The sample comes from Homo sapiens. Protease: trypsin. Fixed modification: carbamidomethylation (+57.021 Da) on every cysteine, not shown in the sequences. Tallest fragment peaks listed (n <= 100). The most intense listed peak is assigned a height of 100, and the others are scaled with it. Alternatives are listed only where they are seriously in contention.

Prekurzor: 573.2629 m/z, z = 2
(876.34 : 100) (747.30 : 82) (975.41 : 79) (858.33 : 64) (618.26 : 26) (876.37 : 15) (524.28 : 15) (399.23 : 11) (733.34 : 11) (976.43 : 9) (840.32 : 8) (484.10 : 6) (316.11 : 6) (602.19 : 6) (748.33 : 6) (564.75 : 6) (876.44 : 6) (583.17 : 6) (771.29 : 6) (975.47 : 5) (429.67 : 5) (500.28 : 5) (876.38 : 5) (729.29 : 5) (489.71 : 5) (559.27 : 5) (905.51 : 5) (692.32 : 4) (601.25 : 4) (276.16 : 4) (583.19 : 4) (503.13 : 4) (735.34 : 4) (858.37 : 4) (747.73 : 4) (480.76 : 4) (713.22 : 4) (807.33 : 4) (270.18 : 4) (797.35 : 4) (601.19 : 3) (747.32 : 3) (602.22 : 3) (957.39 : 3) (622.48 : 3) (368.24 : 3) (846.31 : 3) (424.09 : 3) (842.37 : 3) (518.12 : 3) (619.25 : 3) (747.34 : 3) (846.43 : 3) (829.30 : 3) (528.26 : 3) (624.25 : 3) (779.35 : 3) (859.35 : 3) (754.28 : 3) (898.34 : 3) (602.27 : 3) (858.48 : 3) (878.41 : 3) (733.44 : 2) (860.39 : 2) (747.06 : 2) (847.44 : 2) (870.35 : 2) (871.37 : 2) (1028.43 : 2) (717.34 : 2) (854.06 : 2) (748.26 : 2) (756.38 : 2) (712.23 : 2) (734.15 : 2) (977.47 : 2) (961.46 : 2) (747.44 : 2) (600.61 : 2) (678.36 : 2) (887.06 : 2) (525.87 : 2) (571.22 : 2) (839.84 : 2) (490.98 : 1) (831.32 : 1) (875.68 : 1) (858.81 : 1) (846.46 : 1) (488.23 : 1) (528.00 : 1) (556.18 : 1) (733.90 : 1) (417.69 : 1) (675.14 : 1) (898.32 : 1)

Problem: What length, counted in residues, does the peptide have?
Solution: 9 residues.

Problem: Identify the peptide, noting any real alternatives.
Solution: GLVEEY(ph)VEK
Probability correct: 0.99
Competing matches: none close

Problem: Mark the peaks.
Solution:
y6: 876.34
y5: 747.30
y7: 975.41
y6-H2O: 858.33
y4: 618.26
b4: 399.23
prec-NH3++: 564.75
b6: 771.29
y6-H2O++: 429.67
y5-H2O: 729.29
y2: 276.16
b3: 270.18
internal VEEY(ph): 601.19
y7-H2O: 957.39
a7: 842.37
b7: 870.35

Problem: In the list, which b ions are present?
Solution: b3, b4, b6 and b7.

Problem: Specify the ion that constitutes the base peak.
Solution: The peak at m/z 876.34 belongs to y6, i.e. the last 6 residues (EEYVEK), charge 1+.